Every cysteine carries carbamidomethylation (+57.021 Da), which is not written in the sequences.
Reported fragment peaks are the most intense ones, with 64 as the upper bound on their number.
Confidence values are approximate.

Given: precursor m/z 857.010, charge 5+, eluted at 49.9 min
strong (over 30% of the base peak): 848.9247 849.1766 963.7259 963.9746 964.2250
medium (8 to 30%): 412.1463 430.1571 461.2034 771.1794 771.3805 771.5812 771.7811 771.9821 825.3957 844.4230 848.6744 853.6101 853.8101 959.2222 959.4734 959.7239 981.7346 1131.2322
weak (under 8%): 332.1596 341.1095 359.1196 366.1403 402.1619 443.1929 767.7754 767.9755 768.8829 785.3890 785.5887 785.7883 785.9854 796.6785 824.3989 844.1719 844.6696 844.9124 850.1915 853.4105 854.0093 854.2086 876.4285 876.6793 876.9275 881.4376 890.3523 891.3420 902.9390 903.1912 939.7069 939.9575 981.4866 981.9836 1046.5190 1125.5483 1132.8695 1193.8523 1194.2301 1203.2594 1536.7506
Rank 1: GEGDAPFSEPGTTSTQRPSSPETATKQPSSPYEDKDKDKK
Posterior probability: 60%
Annotation: y13 1536.7506, y13²⁺ 768.8829, y31³⁺ 1131.2322, y33³⁺ 1203.2594, b4 359.1196, b5 430.1571, b9 890.3523, y14-NH3²⁺ 824.3989, b4-H2O 341.1095, b5-H2O 412.1463, a5 402.1619, p-H2O⁵⁺ 853.4105, p-NH3⁵⁺ 853.6101, p-NH3⁵⁺ M+1 853.8101, p-NH3⁵⁺ M+2 854.0093, p-NH3⁵⁺ M+3 854.2086

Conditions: The sample analysed here came from Homo sapiens. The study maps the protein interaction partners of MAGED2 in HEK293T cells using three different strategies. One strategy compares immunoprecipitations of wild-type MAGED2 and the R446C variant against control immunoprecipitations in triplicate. Recorded for this sample: strain: HEK293T; material: cells. Cleaved with trypsin. MS/MS fragmentation: HCD.